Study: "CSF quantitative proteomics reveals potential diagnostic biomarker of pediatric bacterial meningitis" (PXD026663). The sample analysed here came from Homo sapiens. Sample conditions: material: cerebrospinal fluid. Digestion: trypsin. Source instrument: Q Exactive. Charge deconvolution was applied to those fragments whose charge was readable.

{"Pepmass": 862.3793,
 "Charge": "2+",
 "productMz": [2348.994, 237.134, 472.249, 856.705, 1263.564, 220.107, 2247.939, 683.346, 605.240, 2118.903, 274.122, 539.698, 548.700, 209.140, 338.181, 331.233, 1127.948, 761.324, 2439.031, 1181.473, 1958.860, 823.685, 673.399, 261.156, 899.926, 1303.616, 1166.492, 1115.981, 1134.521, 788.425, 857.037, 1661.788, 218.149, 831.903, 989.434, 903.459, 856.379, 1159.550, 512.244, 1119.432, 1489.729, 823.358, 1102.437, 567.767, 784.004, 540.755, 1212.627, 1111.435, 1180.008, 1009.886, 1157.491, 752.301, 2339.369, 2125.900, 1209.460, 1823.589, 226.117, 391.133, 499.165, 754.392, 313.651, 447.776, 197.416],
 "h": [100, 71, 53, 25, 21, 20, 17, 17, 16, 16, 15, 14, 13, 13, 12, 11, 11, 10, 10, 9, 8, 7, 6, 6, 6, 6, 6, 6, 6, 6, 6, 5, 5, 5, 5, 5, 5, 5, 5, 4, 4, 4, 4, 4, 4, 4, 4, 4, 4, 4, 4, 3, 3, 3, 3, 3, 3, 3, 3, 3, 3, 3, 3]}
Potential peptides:
#1 LC(cam)M(ox)GSGLN(deam)LC(cam)EPNNK [moderate]
Measured neutral mass: 1722.744 Da
Assigned peaks: y2 (261.156); y4 (472.249); y6 (761.324); y8 (989.434); y10 (1159.550); b2 (274.122)